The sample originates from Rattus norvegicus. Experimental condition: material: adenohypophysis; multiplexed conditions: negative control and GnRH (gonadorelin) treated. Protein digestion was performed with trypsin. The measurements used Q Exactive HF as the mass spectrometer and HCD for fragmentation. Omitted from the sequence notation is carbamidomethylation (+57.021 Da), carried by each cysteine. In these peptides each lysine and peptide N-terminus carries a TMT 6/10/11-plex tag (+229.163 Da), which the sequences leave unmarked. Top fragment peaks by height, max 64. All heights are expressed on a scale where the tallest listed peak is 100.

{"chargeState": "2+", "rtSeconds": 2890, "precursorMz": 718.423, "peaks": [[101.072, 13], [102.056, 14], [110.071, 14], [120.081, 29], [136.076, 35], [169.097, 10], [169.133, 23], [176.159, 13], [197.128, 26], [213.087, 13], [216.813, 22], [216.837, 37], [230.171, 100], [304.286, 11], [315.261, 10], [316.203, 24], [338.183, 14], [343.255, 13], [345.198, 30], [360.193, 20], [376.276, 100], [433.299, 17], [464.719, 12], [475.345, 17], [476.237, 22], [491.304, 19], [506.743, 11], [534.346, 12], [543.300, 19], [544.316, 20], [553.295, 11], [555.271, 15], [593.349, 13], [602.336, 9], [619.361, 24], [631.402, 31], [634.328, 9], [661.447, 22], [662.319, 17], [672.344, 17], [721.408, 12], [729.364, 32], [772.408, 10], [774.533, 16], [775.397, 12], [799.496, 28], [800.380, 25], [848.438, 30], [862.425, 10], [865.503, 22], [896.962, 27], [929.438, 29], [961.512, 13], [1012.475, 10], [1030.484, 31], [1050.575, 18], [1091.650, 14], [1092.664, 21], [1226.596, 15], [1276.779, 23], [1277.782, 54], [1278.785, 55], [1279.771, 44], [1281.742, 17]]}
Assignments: 230.171: tag ion, 345.198: b(1), 376.276: y(1), 475.345: y(2), 476.237: b(2), 634.328: a(3), 661.447: y(4), 662.319: b(3), 774.533: y(5), 775.397: b(4), 862.425: b(5), 961.512: b(6), 1091.650: y(7)
Putative peptide: DMWLSVVK - high, 99%
Molecular formula: C61[13C]8H112N12[15N]2O16S
Monoisotopic mass: 1434.8311 Da
Explained intensity: 26%
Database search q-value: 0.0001
Source protein: Monoacylglycerol lipase ABHD6 (Abhd6, Q5XI64)
Location: 85-92
Taxon: Rattus norvegicus
Precursor neutral mass: 1434.831 Da
Order not fixed by the main ion series: none
Probably co-isolated: SPEEGAETPVYLALLPPGAEGPHGQFVQDK [z=5] - 491.304: y(2), 543.300: b(3), 619.361: y(3), 672.344: b(4), 729.364: b(5), 865.503: y(5), 929.438: b(7), 1030.484: b(8), 1050.575: y(7)